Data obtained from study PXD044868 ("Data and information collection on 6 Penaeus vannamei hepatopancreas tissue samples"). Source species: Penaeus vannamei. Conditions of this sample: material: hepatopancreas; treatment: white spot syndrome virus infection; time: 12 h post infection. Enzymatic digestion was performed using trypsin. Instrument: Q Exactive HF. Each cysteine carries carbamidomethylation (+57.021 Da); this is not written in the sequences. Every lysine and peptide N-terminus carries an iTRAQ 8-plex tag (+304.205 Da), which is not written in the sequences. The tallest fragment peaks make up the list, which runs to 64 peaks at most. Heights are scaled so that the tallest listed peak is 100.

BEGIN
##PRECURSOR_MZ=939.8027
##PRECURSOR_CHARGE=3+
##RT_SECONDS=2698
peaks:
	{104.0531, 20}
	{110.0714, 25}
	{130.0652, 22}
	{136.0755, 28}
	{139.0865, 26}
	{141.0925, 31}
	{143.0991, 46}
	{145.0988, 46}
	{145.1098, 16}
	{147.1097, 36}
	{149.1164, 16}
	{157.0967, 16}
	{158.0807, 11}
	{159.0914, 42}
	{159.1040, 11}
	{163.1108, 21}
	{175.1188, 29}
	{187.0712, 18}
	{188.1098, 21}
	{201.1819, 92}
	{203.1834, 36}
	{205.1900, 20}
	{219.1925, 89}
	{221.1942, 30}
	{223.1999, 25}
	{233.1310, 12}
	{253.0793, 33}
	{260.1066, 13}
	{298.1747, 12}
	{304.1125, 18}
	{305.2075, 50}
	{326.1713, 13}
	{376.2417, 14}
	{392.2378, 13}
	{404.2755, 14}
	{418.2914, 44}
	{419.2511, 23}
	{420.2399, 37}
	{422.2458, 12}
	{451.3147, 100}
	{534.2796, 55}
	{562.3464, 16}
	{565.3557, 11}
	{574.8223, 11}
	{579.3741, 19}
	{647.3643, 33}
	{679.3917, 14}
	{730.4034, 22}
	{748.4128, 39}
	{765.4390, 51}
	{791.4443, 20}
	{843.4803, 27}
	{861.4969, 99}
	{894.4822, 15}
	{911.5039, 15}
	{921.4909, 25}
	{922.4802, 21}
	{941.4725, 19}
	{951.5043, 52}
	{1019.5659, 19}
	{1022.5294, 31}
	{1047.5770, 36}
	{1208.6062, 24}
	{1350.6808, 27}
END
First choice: DNLTLWTSDMQGEAGEGEQK
ID confidence: 99%
Modified residues: only the fixed ones | Elemental formula: C105[13C]14H189N31[15N]2O43S | Precursor mass error: +4.1 ppm | Share of listed intensity explained: 42% | Backbone bonds with an ion: 14 of 19 | Precursor neutral mass: 2816.386 Da | Residues whose order the peaks leave open: T7-D9, M10-Q11, G12-E13, G17-E18
Ion assignments:
immonium M: 104.0531
immonium W: 159.0914
internal GE: 187.0712
internal MQ: 260.1066
internal TSD: 304.1125
b1: 420.2399
y1: 451.3147
b2: 534.2796
y2-17: 562.3464
y2: 579.3741
b3: 647.3643
b4-18: 730.4034
b4: 748.4128
y4: 765.4390
b5-18: 843.4803
b5: 861.4969
y5: 894.4822
y6: 951.5043
y7: 1022.5294
b6: 1047.5770
y9: 1208.6062
b9: 1350.6808